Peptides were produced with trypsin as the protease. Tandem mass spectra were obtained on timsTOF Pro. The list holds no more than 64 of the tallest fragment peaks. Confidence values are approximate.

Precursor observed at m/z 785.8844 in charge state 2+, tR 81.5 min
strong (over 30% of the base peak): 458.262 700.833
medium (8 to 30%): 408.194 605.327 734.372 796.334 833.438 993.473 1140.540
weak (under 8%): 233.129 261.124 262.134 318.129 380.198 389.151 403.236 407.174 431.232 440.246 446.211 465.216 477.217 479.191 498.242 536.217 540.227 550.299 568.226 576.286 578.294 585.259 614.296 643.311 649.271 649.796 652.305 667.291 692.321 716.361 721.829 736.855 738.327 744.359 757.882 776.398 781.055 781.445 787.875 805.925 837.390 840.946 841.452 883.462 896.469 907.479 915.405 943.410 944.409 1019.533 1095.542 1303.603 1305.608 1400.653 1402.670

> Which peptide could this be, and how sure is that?
* GLPYFC(+57.02)VEFPVDK | 0.99

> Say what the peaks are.
y4 458.26 | y5 605.33 | y6 734.37 | y7 833.44 | y8 993.47 | y9 1140.54 | y10 1303.60 | y10^2 652.31 | y11 1400.65 | y11^2 700.83 | b4 431.23 | b5 578.29 | b6 738.33 | b7 837.39 | y4-H2O 440.25 | y6-H2O 716.36 | y11-NH3^2 692.32 | a4 403.24 | a5 550.30 | int. PY-CO 233.13 | int. PY 261.12 | int. C(+57.02)VE 389.15 | int. FC(+57.02)V 407.17 | int. PYF 408.19 | int. FC(+57.02)VE 536.22 | int. PYFC(+57.02) 568.23 | int. PYFC(+57.02)V 667.29 | int. PYFC(+57.02)VE 796.33

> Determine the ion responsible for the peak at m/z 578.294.
Ion b5 is the peak at m/z 578.294: the first 5 residues (GLPYF), charge 1+.